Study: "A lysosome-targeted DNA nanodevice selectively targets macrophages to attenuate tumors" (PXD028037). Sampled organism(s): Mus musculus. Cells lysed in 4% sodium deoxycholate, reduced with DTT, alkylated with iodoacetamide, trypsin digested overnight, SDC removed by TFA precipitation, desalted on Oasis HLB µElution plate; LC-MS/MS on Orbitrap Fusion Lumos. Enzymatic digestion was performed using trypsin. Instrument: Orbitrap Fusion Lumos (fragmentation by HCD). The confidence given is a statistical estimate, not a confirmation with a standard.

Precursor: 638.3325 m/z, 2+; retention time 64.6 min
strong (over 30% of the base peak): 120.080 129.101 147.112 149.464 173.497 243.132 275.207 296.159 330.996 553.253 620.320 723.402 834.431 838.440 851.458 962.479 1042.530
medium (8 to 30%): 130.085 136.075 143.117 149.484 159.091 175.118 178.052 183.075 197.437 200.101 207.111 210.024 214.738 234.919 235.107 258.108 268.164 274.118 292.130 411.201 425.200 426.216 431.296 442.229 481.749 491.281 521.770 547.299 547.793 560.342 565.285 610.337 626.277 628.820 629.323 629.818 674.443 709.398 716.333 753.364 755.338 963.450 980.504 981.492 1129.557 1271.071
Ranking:
1. (pyro)-QALEQYEGVKK - 0.99
Mods: cyclisation to pyroglutamate on the N-terminus
Mass error: -0.2 ppm
Matched intensity: 52%
Bonds covered: 8 of 10
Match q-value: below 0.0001
Protein match: Switch-associated protein 70 (Swap70, Q6A028)
Residues: 512-522
Protein's organism: Mus musculus
Peak annotations: y6 = 723.402, y7 = 851.458, y1-18 = 129.101, y2 = 275.207, int LE = 243.132, y1 = 147.112, b3 = 296.159, y7-17 = 834.431, y8-18 = 962.479, b5 = 553.253, y4 = 431.296, b10(2+) = 565.285, y8 = 980.504, precursor-17(2+) = 629.818, y8-18(2+) = 481.749, y1-17 = 130.085, b4 = 425.200, y5 = 560.342, int EQ = 258.108, y9(2+) = 547.299, b10 = 1129.557, a3 = 268.164, b6 = 716.333, precursor-18(2+) = 629.323, int ALEQ = 442.229, b2 = 183.075, int QY = 292.130, immonium Y = 136.075